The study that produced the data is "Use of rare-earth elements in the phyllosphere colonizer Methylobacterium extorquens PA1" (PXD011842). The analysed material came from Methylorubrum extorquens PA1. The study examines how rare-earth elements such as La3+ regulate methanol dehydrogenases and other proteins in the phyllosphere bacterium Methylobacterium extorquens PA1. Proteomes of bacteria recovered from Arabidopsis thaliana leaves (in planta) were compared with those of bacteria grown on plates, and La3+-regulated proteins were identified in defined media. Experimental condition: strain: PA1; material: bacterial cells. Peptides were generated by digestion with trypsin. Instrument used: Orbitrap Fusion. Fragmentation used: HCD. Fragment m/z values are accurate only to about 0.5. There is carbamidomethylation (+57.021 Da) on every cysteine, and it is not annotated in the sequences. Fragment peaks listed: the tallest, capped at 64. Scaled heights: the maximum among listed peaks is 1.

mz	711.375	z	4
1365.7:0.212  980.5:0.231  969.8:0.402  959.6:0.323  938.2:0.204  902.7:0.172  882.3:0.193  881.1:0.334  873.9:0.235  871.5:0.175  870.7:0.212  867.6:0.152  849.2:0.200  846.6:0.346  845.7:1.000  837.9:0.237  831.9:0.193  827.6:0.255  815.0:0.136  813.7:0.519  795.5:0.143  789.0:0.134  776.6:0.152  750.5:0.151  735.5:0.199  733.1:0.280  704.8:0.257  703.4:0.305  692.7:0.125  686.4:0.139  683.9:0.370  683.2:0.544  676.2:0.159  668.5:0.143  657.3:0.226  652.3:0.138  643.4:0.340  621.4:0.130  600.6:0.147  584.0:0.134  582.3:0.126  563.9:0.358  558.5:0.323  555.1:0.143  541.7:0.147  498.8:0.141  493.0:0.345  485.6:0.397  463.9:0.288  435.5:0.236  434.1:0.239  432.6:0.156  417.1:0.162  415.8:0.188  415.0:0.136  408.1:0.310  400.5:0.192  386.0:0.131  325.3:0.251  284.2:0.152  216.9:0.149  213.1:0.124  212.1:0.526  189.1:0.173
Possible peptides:
1. [Carbamyl]-HGFTSLLAVIAPNLPCKPNTLM[Oxidation]FNK [40%]
Fragment assignments: y14^2 at 845.7 | b13^2 or y11^2 at 683.2 | b9 at 969.8 | b9^2 at 485.6 | y14^3 at 563.9 | y15^2 at 881.1 | y3 at 408.1 | y8 at 980.5 | y11 at 1365.7 | b7^2 at 400.5 | y5 at 668.5 | b6 at 686.4